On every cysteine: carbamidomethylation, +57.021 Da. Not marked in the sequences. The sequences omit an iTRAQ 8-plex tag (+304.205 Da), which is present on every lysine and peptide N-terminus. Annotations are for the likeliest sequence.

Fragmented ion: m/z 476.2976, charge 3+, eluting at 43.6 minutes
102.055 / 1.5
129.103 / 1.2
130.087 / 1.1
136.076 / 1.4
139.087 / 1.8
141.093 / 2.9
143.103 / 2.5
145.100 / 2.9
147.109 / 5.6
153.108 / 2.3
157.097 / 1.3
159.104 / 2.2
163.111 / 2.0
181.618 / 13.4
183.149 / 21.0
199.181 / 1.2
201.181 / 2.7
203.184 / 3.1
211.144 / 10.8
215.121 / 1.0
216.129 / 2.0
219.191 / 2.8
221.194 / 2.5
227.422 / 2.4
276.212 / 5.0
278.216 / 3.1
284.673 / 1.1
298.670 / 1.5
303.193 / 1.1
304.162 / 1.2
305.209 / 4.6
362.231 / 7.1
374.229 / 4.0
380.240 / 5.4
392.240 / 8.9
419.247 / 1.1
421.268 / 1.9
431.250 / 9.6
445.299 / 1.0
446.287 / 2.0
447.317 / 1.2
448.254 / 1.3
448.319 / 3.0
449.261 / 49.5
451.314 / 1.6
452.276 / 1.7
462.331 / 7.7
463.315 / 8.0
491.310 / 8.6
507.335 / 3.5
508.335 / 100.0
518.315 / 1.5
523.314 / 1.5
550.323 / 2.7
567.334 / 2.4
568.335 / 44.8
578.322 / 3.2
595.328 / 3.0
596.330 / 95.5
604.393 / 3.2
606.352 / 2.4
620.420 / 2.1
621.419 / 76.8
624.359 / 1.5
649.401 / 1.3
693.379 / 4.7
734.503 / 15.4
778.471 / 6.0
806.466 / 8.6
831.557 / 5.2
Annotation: 451.314 [y_1 +K] | 508.335 [y_2 +G] | 621.419 [y_3 +I] | 518.315 [y_7^2] | 392.240 [b_1 +S] | 604.393 [b_3 +LV] | 491.310 [y_2-NH3] | 305.209 [cleaved tag]
Possible identities:
* SLVSDIGK 0.55
Neutral mass: 1425.871 Da

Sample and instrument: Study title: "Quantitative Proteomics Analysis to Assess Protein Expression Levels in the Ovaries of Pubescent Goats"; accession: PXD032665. Species sampled: Capra hircus. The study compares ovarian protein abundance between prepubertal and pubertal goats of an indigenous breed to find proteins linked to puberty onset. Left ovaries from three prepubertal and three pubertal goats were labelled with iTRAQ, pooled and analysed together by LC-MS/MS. The proteins were cleaved with trypsin. The mass spectrometer was Q Exactive HF.